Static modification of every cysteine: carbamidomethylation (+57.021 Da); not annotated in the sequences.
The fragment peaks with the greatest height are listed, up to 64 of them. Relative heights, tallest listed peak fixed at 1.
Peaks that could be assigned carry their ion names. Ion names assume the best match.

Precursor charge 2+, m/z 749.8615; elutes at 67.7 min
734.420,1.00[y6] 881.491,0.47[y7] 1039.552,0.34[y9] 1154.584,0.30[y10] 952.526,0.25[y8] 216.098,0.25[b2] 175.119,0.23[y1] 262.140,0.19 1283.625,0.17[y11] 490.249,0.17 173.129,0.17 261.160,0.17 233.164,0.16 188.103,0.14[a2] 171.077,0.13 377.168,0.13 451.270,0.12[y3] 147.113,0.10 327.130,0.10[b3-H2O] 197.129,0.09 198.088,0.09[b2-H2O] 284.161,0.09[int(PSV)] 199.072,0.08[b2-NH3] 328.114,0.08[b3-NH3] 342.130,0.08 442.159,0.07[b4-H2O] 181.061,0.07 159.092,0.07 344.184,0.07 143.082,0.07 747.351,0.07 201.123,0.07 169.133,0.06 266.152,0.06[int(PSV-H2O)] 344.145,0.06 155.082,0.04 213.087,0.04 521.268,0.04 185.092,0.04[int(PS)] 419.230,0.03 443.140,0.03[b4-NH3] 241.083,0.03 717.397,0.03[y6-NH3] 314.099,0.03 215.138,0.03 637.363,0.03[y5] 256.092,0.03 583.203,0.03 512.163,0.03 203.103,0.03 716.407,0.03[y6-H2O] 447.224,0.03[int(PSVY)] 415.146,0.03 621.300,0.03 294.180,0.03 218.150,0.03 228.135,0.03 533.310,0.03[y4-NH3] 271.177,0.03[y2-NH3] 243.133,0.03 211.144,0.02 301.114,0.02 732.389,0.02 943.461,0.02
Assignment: NTEDSAFPSVYIR (confidence 99%)
Elemental formula: C66H99N17O23 | Precursor error: -1.0 ppm | Share of listed intensity explained: 62% | Cleavages seen: 9 of 12 | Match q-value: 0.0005 | Protein match: Tripartite motif containing 16 (TRIM16, A0A3Q2H6T2) | Location: 263-275 | Order not shown by the fragments: N1-T2, S9-V10, Y11-I12

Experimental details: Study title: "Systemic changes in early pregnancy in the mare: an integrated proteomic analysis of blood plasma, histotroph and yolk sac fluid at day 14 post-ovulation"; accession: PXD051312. Origin (species): Equus caballus. Peptides were produced with trypsin as the protease. The method of fragmentation was HCD.